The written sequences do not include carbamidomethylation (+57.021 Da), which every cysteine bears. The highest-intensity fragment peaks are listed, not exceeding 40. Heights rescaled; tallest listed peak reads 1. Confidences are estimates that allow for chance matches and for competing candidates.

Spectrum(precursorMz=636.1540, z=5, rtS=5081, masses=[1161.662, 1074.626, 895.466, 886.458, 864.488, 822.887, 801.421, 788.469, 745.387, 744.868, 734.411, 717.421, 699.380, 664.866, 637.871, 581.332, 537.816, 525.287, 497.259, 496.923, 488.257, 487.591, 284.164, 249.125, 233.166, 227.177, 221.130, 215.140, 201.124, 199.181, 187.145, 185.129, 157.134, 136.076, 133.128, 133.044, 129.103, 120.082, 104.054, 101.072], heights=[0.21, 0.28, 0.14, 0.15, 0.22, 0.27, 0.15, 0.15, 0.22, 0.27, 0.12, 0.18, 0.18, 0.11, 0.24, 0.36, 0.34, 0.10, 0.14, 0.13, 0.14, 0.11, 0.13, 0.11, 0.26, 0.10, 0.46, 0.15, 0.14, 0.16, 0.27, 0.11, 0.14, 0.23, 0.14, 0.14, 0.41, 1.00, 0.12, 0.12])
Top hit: MKDIPKRPFSQCLSTIISPLFAELKEK 0.90
Molecular formula: C144H238N36O40S2 | Calculated mass: 3175.7137 Da | Error: +6.2 ppm | Explained intensity: 66% | Bonds covered: 10 of 26 | Organism: Homo sapiens | Order not shown by the fragments: M1-I4, P5-Q11, S14-T15, P19-L20, A22-K27
What each peak is: 717.421 -> y6, 864.488 -> y7, 1074.626 -> y9, 537.816 -> y9 2+, 1161.662 -> y10, 581.332 -> y10 2+, 637.871 -> y11 2+, 788.469 -> y14 2+, 488.257 -> b4, 664.866 -> b11 2+, 496.923 -> b12 3+, 801.421 -> b13 2+, 895.466 -> b15 2+, 129.103 -> y1-H2O, 886.458 -> b15-H2O 2+, 187.145 -> internal-TI-CO, 199.181 -> internal-II-CO, 201.124 -> internal-LS, 215.140 -> internal-TI, 227.177 -> internal-II, 101.072 -> Imm-Q, 104.054 -> Imm-M, 120.082 -> Imm-F, 133.044 -> Imm-C(cam), 497.259 -> b12 3+ isotope

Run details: The biological source of the sample is Homo sapiens. Sample details: extract: whole proteome; method: triplex SILAC (light/medium/heavy), basic reversed-phase fractionation, Q Exactive; silac mix: light DMSO, medium lenalidomide 1 uM, heavy lenalidomide 10 uM; fraction: 14. Digestion of the proteins employed trypsin. Ions fragmented via HCD.